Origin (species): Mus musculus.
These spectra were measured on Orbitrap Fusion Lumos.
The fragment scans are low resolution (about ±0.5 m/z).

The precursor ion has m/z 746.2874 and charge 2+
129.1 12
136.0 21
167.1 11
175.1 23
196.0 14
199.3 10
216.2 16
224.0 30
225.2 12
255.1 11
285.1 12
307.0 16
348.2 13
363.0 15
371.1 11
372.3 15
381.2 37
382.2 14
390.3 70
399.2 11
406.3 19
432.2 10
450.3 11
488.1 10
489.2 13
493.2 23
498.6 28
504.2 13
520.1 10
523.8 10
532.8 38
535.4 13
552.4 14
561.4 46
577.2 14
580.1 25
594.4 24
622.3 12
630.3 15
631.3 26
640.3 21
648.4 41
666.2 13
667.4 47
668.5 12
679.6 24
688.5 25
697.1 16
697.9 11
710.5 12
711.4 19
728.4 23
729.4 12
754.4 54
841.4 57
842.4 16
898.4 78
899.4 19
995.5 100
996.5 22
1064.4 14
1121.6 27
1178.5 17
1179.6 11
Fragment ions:
175.1: y1 +R
406.3: y4 +GSS
493.2: y5 +S
667.4: y7 +SS
754.4: y8 +S
841.4: y9 +S
898.4: y10 +G
995.5: y11 +P
498.6: y11++
216.2: b3 +GGT
594.4: b7
1064.4: y12-H3PO4
532.8: y12-H3PO4++
1121.6: y13-H3PO4
561.4: y13-H3PO4++
1178.5: y14-H3PO4
255.1: b4-H2O
399.2: b6-H3PO4
640.3: b9-H3PO4
668.5: y7 iso1
842.4: y9 iso1
899.4: y10 iso1
996.5: y11 iso1
1179.6: y14-H3PO4 iso1
Proposed sequence: GGTGGS[Phospho]PGSSSSSGSSR
Match probability: 99%
Runners-up: n/a
Error: -2.2 ppm | Intensity explained: 51% | Cleavages seen: 9 of 16 | From protein: Protein phosphatase 1 regulatory subunit 14C (Ppp1r14c, Q8R4S0) | Protein positions: 28-44